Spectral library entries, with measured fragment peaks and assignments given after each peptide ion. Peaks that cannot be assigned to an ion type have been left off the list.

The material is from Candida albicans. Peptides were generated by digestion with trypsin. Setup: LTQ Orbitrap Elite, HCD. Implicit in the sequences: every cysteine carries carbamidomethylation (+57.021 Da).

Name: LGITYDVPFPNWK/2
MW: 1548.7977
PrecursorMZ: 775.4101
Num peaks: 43
120.082 8 imm(F)
129.103 5 y(1)-H2O
130.088 4 y(1)-NH3
136.076 16 imm(Y)
143.119 10 a(2)
147.114 8 y(1)
159.093 7 imm(W)
171.114 15 b(2)
187.145 5 int(IT-CO)
197.130 5 int(VP)
212.104 20 int(PN)
215.140 16 int(IT)
217.135 8 int(PF-CO)
237.125 17 int(TY-CO)
245.130 9 int(PF)
247.109 3 int(TY-H2O)
254.151 13 int(GIT-H2O)
265.120 9 int(TY)
272.162 17 int(GIT)
279.100 6 int(YD)
284.199 9 b(3)
316.167 3 y(2)-NH3
333.194 20 y(2)
367.236 11 b(4)-H2O
378.167 3 int(YDV)
380.147 21 int(TYD)
385.249 9 b(4)
398.185 12 int(PNW)
430.211 4 y(3)-NH3
435.226 3 int(GITY)
447.236 7 y(3)
456.227 5 int(PFPN)
526.279 4 y(4)-H2O
527.264 14 y(4)-NH3
544.291 100 y(4)
642.304 5 int(PFPNW)
691.361 10 y(5)
771.388 4 y(6)-NH3
788.413 74 y(6)
887.483 16 y(7)
1002.510 14 y(8)
1165.572 12 y(9)
1266.623 14 y(10)
Confidence in the match: firm, 99%

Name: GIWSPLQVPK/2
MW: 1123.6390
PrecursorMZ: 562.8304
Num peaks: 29
101.072 6 imm(Q)
129.103 7 y(1)-H2O
130.087 7 y(1)-NH3
143.119 51 a(2)
147.114 10 y(1)
159.093 100 imm(W)
169.135 6 int(VP-CO)
171.114 12 b(2)
183.150 5 int(PL-CO)
185.093 7 int(SP)
197.130 6 int(VP)
211.145 5 int(PL)
226.156 5 y(2)-H2O
228.136 6 int(QV)
244.167 31 y(2)
246.125 6 int(WS-CO)
274.121 9 int(WS)
298.178 7 int(SPL)
339.205 29 int(PLQ)
341.220 14 y(6) 2+
343.236 8 y(3)
357.191 5 b(3)
426.238 11 int(SPLQ)
438.274 15 int(PLQV)
471.296 5 y(4)
584.384 3 y(5)
681.434 32 y(6)
768.468 18 y(7)
954.547 6 y(8)
Confidence in the match: firm, 99%